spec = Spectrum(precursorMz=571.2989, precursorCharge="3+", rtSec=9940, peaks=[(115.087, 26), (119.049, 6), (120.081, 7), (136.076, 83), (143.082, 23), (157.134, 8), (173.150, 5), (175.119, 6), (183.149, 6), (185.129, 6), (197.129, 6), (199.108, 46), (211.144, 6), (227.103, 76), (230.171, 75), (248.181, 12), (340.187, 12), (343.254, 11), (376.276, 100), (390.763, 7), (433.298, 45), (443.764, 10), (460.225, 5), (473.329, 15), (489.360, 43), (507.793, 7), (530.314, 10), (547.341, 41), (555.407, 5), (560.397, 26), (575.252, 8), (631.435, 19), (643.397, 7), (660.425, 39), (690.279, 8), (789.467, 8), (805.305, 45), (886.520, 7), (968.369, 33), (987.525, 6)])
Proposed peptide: [TMT6plex]-DDDDDYLAALK[TMT6plex]
Confidence in the match: 99%
Elemental formula: C69[13C]8H120N14[15N]2O27; Calculated mass: 1710.8718 Da; Cleavages seen: 9 of 10; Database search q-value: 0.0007
Peak annotations: 376.28 y1 +K[TMT6plex]; 489.36 y2 +L; 560.40 y3 +A; 631.44 y4 +A; 460.23 b2 +[TMT6plex]-DD; 575.25 b3 +D; 690.28 b4 +D; 805.31 b5 +D; 968.37 b6 +Y; 115.09 int(AA-28); 143.08 int(AA); 157.13 int(LA-28); 185.13 int(LA); 136.08 imm(Y); 230.17 intact tag

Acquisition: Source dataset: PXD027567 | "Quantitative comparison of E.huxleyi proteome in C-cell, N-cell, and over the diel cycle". The sample originates from Emiliania huxleyi. Proteins were proteolysed with trypsin. Measured on Q Exactive HF (HCD).